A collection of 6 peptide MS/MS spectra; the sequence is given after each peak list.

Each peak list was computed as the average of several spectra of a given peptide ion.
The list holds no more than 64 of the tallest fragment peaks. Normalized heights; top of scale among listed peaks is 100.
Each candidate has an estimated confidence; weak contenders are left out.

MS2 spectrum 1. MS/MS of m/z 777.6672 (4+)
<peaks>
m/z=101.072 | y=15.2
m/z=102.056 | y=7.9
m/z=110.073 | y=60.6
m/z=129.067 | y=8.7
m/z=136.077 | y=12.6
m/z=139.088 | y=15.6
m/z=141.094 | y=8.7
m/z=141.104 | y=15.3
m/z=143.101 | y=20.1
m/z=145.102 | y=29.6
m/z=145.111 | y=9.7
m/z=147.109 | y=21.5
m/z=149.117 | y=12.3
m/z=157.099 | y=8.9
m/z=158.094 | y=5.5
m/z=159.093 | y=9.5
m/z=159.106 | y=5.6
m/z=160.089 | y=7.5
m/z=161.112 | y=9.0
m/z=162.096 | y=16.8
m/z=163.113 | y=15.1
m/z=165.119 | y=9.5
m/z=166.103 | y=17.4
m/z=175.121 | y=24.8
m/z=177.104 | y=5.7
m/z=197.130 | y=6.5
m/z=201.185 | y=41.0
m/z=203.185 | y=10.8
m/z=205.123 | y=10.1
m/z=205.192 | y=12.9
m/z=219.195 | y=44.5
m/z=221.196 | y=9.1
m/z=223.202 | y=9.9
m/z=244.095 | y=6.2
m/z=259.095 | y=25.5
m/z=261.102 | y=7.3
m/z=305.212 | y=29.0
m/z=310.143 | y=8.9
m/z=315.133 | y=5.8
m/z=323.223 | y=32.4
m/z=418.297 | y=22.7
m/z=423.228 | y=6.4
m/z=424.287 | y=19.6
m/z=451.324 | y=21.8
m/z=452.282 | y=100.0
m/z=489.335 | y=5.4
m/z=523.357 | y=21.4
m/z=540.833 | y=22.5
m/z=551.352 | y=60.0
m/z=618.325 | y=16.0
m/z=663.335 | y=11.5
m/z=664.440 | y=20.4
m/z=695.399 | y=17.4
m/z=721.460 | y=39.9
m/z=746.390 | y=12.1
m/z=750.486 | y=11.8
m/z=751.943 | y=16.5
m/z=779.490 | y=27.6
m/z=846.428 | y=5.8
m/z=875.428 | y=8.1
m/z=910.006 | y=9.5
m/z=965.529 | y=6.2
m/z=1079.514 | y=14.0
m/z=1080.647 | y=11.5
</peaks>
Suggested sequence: (itraq8)-LDK(itraq8)DPPDLIAGADVGFEQGGEVTR (confidence 90%)
Share of listed intensity explained: 20%
Cleavages seen: 10 of 23
Protein: Endonuclease V (nfi, P68739)
Order not shown by the fragments: D2-D4, P5-D7, I9-D13, G15-F16, G19-T23
Fragment assignments:
- y1, 175.12
- y6, 618.33
- y7, 746.39
- y8, 875.43
- y10, 1079.51
- b1, 418.30
- b4, 1080.65
- b4 2+, 540.83
- b7 2+, 695.40
- b8 2+, 751.94
- b13 2+, 965.53
- y1-NH3, 158.09
- imm Q, 101.07
- imm E, 102.06
- cleaved tag, 305.21

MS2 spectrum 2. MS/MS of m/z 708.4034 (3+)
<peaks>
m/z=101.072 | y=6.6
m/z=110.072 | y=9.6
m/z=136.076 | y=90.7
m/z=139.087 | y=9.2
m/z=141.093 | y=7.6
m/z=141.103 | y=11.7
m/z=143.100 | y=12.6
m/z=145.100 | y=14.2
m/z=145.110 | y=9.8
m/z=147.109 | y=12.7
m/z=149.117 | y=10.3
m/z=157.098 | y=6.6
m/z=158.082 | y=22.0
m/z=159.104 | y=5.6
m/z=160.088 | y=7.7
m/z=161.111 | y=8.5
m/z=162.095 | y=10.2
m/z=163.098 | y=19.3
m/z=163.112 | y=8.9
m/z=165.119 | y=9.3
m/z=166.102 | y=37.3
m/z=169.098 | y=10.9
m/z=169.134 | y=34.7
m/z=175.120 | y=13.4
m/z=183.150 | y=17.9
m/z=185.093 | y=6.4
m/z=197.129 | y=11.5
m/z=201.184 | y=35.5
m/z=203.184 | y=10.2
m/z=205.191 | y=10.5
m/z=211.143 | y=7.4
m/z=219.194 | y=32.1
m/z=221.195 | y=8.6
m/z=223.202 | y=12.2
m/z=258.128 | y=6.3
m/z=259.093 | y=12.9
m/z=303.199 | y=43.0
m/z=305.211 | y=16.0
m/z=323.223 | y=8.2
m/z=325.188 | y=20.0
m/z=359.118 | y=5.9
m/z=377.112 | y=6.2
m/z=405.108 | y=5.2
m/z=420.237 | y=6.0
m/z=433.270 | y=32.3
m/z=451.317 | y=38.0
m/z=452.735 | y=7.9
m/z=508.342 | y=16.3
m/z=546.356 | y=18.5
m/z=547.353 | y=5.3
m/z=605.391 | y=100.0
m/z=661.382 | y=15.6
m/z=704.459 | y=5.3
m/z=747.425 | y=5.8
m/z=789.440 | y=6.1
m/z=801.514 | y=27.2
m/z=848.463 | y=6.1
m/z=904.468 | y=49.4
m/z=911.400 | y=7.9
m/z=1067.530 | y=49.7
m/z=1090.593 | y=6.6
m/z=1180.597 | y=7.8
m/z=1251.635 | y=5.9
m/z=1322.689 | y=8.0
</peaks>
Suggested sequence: (itraq8)-QIN(deam)GADYLAAPVPGK(itraq8) (confidence 99%)
Share of listed intensity explained: 55%
Cleavages seen: 11 of 14
Protein: Ribonuclease BN (rbn, P0A8V0)
Order not shown by the fragments: G4-A5, L8-A10
Fragment assignments:
- y1, 451.32
- y2, 508.34
- y3, 605.39
- y3 2+, 303.20
- y4, 704.46
- y5, 801.51
- b1, 433.27
- b2, 546.36
- b3, 661.38
- b5, 789.44
- b6, 904.47
- b7, 1067.53
- b10, 1322.69
- int(AP-CO), 141.10
- int(AP), 169.10
- int(PV-CO), 169.13
- int(PV), 197.13
- int(N(deam)GAD), 359.12
- imm Q, 101.07
- imm Y, 136.08
- cleaved tag, 305.21
- b2 isotope, 547.35

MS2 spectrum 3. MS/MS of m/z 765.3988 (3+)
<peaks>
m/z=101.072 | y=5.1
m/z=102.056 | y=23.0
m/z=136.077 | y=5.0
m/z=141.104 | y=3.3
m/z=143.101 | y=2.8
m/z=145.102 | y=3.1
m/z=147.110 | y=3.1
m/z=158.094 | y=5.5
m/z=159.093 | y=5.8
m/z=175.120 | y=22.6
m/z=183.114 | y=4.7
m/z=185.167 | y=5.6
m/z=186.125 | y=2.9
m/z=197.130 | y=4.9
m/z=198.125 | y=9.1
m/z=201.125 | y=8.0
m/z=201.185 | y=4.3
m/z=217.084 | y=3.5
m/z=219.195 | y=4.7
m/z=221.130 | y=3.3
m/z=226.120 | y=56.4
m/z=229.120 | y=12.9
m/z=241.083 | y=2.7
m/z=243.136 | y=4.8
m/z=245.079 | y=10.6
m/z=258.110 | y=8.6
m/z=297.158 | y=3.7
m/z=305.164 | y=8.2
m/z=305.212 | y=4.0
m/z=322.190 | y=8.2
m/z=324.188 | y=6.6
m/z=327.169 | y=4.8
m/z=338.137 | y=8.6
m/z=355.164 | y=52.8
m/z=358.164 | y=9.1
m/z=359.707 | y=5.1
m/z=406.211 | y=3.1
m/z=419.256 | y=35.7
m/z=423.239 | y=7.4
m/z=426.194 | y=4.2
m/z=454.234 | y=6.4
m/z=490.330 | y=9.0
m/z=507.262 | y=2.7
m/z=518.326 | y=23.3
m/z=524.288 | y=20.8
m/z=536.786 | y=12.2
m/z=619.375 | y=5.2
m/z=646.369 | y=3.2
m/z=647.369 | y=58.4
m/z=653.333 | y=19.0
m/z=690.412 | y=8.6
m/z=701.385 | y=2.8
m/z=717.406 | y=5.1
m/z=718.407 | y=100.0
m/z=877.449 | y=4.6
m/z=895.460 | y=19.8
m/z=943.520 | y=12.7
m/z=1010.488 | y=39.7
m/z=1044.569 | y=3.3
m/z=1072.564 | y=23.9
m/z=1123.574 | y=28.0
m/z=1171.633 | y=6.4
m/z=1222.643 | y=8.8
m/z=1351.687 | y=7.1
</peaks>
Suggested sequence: (itraq8)-NVEAPQEVIDELETTFR (confidence 99%)
Share of listed intensity explained: 88%
Cleavages seen: 14 of 16
Protein: Small ribosomal subunit protein bS6 (rpsF, P02358)
Order not shown by the fragments: P5-Q6, E11-L12
Fragment assignments:
- y1, 175.12
- y2, 322.19
- y3, 423.24
- y4, 524.29
- y5, 653.33
- y5 2+, 327.17
- y7, 895.46
- y8, 1010.49
- y9, 1123.57
- y10, 1222.64
- y11, 1351.69
- b1, 419.26
- b2, 518.33
- b3, 647.37
- b4, 718.41
- b6, 943.52
- b7, 1072.56
- b8, 1171.63
- y1-NH3, 158.09
- y2-NH3, 305.16
- y3-NH3, 406.21
- y4-NH3, 507.26
- y7-H2O, 877.45
- b4-NH3, 701.39
- a2, 490.33
- a3, 619.38
- a4, 690.41
- a7, 1044.57
- int(PQ-CO), 198.13
- int(VE-CO), 201.13
- int(DE-CO), 217.08
- int(PQ), 226.12
- int(VE), 229.12
- int(EL), 243.14
- int(DE), 245.08
- int(QE), 258.11
- int(APQ), 297.16
- int(PQE), 355.16
- int(IDE), 358.16
- int(PQEV), 454.23
- imm Q, 101.07
- imm E, 102.06
- cleaved tag, 305.21

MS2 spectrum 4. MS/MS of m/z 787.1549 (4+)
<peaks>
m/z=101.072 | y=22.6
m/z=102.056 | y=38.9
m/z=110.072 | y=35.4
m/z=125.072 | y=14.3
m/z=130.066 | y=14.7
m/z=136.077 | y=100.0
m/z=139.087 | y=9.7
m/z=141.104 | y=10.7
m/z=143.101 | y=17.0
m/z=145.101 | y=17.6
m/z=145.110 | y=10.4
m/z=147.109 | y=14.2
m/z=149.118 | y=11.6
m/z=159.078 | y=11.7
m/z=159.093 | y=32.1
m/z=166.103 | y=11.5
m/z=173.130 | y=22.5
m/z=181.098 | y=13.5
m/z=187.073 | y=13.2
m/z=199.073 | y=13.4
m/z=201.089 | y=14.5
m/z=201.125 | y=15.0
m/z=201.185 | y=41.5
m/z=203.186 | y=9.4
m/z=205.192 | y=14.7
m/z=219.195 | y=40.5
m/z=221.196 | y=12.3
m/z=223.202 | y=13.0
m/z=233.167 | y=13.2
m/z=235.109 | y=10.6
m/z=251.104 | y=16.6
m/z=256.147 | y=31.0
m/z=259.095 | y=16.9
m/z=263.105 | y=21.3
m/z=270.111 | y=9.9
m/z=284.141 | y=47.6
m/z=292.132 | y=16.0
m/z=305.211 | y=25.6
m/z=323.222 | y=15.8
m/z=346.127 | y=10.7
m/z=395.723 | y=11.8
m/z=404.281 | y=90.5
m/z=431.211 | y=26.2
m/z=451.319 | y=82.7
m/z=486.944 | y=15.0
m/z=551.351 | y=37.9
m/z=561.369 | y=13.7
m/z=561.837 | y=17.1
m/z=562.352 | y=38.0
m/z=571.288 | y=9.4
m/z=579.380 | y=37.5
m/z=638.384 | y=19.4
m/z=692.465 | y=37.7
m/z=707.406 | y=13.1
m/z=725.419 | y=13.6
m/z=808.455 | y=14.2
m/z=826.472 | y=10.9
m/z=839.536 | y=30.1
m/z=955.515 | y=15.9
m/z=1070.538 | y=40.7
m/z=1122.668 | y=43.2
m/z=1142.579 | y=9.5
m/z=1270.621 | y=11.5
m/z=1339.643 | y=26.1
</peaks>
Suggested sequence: (itraq8)-VFSSTEDAESIFDYQPWFIQK(itraq8) (confidence 99%)
Share of listed intensity explained: 70%
Cleavages seen: 14 of 20
Protein: Ribosome maturation factor RimM (rimM, P0A7X6)
Order not shown by the fragments: A8-E9, S10-D13, Y14-Q15, P16-W17
Fragment assignments:
- y1, 451.32
- y2, 579.38
- y3, 692.47
- y4, 839.54
- y6, 1122.67
- y6 2+, 561.84
- y8 2+, 707.41
- b1, 404.28
- b2, 551.35
- b3, 638.38
- b4, 725.42
- b5, 826.47
- b6, 955.52
- b7, 1070.54
- b9, 1270.62
- y2-H2O, 561.37
- y2-NH3, 562.35
- b5-H2O, 808.46
- b10-H2O, 1339.64
- int(DA-CO), 159.08
- int(SI-CO), 173.13
- int(DA), 187.07
- int(AE), 201.09
- int(SI), 201.13
- int(FS), 235.11
- int(PW-CO), 256.15
- int(FD), 263.11
- int(PW), 284.14
- int(YQ), 292.13
- int(TED), 346.13
- int(PWF), 431.21
- imm Q, 101.07
- imm E, 102.06
- imm Y, 136.08
- imm W, 159.09
- cleaved tag, 305.21

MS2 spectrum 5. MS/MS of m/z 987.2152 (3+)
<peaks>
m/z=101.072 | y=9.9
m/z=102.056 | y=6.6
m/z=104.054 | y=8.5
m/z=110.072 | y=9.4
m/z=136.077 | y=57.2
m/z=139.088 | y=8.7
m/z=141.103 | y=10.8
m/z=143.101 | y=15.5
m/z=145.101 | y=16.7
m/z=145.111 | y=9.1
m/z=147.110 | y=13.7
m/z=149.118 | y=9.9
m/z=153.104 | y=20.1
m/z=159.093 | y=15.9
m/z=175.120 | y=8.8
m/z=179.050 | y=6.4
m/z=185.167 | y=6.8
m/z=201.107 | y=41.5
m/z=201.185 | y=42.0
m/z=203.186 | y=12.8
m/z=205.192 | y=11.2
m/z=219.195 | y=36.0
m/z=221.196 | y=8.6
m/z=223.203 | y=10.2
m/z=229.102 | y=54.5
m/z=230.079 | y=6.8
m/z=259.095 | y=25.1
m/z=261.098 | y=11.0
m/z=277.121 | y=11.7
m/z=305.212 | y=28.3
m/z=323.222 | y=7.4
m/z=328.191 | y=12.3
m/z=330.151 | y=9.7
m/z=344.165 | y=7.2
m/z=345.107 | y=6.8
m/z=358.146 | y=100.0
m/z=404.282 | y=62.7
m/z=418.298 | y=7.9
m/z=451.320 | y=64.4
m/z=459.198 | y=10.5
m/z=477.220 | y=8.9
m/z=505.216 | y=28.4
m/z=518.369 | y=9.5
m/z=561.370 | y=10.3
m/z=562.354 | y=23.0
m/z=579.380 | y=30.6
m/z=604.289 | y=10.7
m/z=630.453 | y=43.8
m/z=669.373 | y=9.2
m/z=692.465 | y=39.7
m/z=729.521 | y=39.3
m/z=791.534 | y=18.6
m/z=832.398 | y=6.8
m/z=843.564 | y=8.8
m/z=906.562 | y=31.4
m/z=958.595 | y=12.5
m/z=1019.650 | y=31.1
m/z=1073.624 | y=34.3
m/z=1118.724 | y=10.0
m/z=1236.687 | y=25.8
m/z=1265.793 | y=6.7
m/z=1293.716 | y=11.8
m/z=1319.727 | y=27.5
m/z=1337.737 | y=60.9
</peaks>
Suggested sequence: (itraq8)-VILVNDDYTPMEFVIDVLQK(itraq8) (confidence 99%)
Share of listed intensity explained: 72%
Cleavages seen: 16 of 19
Protein: ATP-dependent Clp protease adapter protein ClpS (clpS, P0A8Q6)
Order not shown by the fragments: P10-E12
Fragment assignments:
- y1, 451.32
- y2, 579.38
- y3, 692.47
- y4, 791.53
- y5, 906.56
- y6, 1019.65
- y7, 1118.72
- y8, 1265.79
- b1, 404.28
- b3, 630.45
- b4, 729.52
- b5, 843.56
- b6, 958.60
- b7, 1073.62
- b8, 1236.69
- b9, 1337.74
- y2-H2O, 561.37
- y2-NH3, 562.35
- b9-H2O, 1319.73
- int(PM-CO), 201.11
- int(PM), 229.10
- int(ND), 230.08
- int(EF), 277.12
- int(VID), 328.19
- int(TPM), 330.15
- int(NDD), 345.11
- int(PME), 358.15
- int(TPME), 459.20
- int(PMEF), 505.22
- int(PMEFV), 604.29
- imm Q, 101.07
- imm E, 102.06
- imm M, 104.05
- imm Y, 136.08
- cleaved tag, 305.21

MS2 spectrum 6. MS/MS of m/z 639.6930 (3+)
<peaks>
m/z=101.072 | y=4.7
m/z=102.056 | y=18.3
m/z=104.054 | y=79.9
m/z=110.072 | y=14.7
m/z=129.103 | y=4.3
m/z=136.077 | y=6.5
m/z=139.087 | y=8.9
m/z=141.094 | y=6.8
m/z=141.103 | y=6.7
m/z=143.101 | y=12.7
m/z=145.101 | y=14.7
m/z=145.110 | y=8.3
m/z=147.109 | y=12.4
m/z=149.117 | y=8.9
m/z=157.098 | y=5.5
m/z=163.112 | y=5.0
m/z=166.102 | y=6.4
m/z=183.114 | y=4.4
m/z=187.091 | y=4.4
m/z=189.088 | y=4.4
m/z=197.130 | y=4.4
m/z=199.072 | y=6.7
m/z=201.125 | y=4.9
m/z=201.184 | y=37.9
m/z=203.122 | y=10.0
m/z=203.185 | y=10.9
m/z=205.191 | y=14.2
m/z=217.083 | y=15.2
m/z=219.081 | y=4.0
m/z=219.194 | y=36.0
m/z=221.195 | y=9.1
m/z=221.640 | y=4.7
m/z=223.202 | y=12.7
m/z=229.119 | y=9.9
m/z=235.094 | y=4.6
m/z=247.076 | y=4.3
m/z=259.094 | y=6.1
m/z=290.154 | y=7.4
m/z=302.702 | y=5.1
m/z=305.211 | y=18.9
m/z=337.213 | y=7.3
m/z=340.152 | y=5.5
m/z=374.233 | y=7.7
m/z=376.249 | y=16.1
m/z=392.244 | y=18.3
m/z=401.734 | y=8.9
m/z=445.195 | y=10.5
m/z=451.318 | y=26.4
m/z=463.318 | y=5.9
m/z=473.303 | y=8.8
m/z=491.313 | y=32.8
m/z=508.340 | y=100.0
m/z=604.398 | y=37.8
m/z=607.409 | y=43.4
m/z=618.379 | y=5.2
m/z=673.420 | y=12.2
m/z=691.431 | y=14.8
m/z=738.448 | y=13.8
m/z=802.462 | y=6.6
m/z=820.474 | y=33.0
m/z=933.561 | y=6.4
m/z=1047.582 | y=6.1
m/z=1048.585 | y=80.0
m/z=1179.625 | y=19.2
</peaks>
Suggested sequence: (itraq8)-SVLSELDMMVGK(itraq8) (confidence 99%)
Share of listed intensity explained: 66%
Cleavages seen: 11 of 11
Protein: Chromosome partition protein MukE (mukE, P22524)
Order not shown by the fragments: none
Fragment assignments:
- y1, 451.32
- y2, 508.34
- y3, 607.41
- y4, 738.45
- b1, 392.24
- b2, 491.31
- b3, 604.40
- b4, 691.43
- b5, 820.47
- b6, 933.56
- b7, 1048.59
- b8, 1179.63
- b2-H2O, 473.30
- b4-H2O, 673.42
- b5-H2O, 802.46
- a2, 463.32
- int(VG-CO), 129.10
- int(VG), 157.10
- int(LS-H2O), 183.11
- int(SE-CO), 189.09
- int(SE-H2O), 199.07
- int(LS), 201.13
- int(SE), 217.08
- int(DM-CO), 219.08
- int(LD), 229.12
- int(DM), 247.08
- int(SELD), 445.20
- imm E, 102.06
- imm M, 104.05
- cleaved tag, 305.21

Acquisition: In terms of species, the sample is from Escherichia coli. The fragments were produced by HCD.